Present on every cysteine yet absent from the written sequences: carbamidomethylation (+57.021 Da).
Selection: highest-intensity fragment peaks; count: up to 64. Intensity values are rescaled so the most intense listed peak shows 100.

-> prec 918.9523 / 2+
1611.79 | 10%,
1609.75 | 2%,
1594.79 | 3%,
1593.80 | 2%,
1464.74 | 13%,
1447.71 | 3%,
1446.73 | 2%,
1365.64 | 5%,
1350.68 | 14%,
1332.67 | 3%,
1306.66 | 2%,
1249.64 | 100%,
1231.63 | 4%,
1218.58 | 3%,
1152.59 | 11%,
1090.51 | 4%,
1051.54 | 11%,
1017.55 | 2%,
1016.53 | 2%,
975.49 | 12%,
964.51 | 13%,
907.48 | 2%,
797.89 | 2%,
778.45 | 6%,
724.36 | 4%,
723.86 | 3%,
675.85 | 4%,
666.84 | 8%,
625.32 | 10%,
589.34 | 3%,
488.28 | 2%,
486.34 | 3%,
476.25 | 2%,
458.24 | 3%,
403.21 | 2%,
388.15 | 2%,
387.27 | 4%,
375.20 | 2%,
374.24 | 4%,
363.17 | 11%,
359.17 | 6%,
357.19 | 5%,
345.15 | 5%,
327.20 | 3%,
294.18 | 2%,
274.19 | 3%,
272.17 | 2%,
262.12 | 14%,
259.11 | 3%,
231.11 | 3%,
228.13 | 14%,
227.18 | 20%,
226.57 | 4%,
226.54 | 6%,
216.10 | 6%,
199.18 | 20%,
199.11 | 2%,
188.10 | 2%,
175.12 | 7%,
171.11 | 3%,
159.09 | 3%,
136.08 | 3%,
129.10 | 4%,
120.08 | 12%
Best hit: VQMIFQDPYESLNPR (prob. 90%)
PTMs: none
Elemental formula: C82H125N21O25S
Monoisotopic mass: 1835.8876 Da
Mass error: +1.3 ppm
Cleavages seen: 8 of 14
Protein: Oligopeptide/dipeptide ABC transporter, ATP-binding protein (Ferpe_1458, H9UDD4)
Residues: 96-110
Measured neutral mass: 1835.890 Da
Order not fixed by the main ion series: V1-Q2, P8-N13
Assignments:
y1 +R: 175.12
y2 +P: 272.17
y8: 975.49
y9 +D: 1090.51
y10 +Q: 1218.58
y11 +F: 1365.64
y13 +MI: 1609.75
b2 +VQ: 228.13
b3 +M: 359.17
imm F: 120.08
imm Y: 136.08

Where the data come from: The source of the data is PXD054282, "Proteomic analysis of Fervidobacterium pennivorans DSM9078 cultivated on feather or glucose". Source organism: Fervidobacterium pennivorans DSM 9078. Proteolysis was carried out with trypsin. Acquisition was done on Orbitrap Exploris 480.